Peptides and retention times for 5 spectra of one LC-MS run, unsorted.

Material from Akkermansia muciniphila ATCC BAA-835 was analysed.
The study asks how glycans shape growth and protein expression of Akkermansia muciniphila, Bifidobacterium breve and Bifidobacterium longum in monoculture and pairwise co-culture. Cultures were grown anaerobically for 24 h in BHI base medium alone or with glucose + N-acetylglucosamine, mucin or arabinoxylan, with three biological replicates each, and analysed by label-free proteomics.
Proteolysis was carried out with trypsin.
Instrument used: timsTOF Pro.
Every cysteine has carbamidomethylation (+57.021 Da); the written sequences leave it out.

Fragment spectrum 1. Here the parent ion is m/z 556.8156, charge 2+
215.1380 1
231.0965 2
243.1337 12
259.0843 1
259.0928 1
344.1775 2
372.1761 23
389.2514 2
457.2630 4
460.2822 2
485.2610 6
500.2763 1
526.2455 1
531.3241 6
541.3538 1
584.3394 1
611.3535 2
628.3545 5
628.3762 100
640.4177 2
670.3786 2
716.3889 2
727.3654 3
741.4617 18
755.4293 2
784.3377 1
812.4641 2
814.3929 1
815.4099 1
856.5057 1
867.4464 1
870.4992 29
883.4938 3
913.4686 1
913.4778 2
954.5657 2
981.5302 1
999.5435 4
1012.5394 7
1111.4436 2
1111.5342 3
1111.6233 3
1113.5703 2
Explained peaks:
389.2514  y3
460.2822  y4
531.3241  y5
628.3762  y6
741.4617  y7
870.4992  y8
999.5435  y9
500.2763  y9(2+)
243.1337  b2
372.1761  b3
485.2610  b4
611.3535  y6-NH3
981.5302  y9-H2O
215.1380  a2
344.1775  a3
457.2630  a4
231.0965  int. EE-CO
259.0928  int. EE
Likeliest peptide: IEELPAAITR
Match probability: 0.99
Recorded at 15.8 min

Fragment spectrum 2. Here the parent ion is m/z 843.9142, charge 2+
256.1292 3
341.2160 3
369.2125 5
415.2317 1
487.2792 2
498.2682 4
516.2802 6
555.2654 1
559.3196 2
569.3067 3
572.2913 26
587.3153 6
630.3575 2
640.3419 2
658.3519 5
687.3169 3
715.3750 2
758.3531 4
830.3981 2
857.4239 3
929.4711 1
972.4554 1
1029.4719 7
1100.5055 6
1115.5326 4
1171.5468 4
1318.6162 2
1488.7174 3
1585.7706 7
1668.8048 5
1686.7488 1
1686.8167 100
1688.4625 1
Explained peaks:
572.2913  y4
687.3169  y5
758.3531  y6
857.4239  y7
972.4554  y8
1029.4719  y9
1100.5055  y10
1171.5468  y11
1318.6162  y12
1488.7174  y14
1585.7706  y15
256.1292  b3
369.2125  b4
516.2802  b5
587.3153  b6
658.3519  b7
715.3750  b8
830.3981  b9
929.4711  b10
1115.5326  b12
555.2654  y4-NH3
498.2682  b5-H2O
569.3067  b6-H2O
640.3419  b7-H2O
341.2160  a4
559.3196  a6
630.3575  a7
1686.8167  p
415.2317  int. PGLF
Likeliest peptide: TPGLFAAGDVADPHYR
Match probability: 0.99
Recorded at 16.6 min

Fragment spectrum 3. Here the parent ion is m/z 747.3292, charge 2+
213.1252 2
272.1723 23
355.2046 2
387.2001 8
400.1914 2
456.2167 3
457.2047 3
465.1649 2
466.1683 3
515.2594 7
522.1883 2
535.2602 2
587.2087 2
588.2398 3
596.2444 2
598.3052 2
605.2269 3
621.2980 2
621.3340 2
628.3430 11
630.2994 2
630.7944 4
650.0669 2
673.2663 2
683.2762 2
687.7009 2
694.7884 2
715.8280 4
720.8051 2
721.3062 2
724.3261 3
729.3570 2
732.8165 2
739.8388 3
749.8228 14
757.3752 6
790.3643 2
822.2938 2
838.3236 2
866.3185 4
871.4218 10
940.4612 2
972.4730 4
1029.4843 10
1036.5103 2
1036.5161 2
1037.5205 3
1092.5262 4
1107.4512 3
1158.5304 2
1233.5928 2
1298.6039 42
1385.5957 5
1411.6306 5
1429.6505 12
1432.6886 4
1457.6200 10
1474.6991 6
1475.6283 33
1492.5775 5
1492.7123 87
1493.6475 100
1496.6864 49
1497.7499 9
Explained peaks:
272.1723  y2
387.2001  y3
515.2594  y4
628.3430  y5
757.3752  y6
871.4218  y7
972.4730  y8
1029.4843  y9
1158.5304  y10
630.2994  y11(2+)
465.1649  b4
522.1883  b5
866.3185  b8
1107.4512  b10
621.2980  y11-H2O(2+)
605.2269  b6-H2O
838.3236  a8
1493.6475  p
Likeliest peptide: M(+15.99)STEGTNEIQDPR
Match probability: 0.99
Recorded at 8.8 min

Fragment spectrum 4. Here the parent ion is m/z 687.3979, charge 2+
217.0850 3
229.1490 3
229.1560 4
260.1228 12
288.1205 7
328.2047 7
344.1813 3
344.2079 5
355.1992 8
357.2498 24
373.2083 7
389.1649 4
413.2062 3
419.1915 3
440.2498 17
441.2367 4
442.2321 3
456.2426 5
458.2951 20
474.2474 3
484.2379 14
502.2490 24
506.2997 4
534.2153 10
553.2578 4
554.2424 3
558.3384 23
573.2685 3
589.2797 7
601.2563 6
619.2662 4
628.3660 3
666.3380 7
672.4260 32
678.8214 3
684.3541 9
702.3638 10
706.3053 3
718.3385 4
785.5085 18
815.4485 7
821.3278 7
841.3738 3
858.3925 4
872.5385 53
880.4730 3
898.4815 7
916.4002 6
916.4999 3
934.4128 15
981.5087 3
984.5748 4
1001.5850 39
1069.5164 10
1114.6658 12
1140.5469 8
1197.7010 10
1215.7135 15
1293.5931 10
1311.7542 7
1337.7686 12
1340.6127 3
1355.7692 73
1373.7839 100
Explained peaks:
357.2498  y3
458.2951  y4
672.4260  y6
785.5085  y7
872.5385  y8
1001.5850  y9
1114.6658  y10
1215.7135  y11
260.1228  b3
373.2083  b4
502.2490  b5
589.2797  b6
702.3638  b7
815.4485  b8
916.4999  b9
328.2047  y6-NH3(2+)
1197.7010  y11-H2O
355.1992  b4-H2O
484.2379  b5-H2O
684.3541  b7-H2O
898.4815  b9-H2O
1373.7839  p
344.1813  int. TLE
Likeliest peptide: TGTLESLLTTPIK
Match probability: 0.99
Recorded at 22.2 min

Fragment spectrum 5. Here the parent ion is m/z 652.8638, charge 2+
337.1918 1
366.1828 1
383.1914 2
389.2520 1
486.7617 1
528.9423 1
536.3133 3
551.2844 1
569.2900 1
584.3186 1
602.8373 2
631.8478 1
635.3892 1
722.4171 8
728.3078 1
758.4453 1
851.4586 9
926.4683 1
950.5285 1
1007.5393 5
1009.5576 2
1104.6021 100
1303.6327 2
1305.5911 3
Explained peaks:
389.2520  y3
536.3133  y4
635.3892  y5
722.4171  y6
851.4586  y7
950.5285  y8
1007.5393  y9
1104.6021  y10
337.1918  b4-H2O
383.1914  int. PGVE
569.2900  int. PGVESV
Likeliest peptide: TVPGVESVFLTR
Match probability: 0.99
Recorded at 20.1 min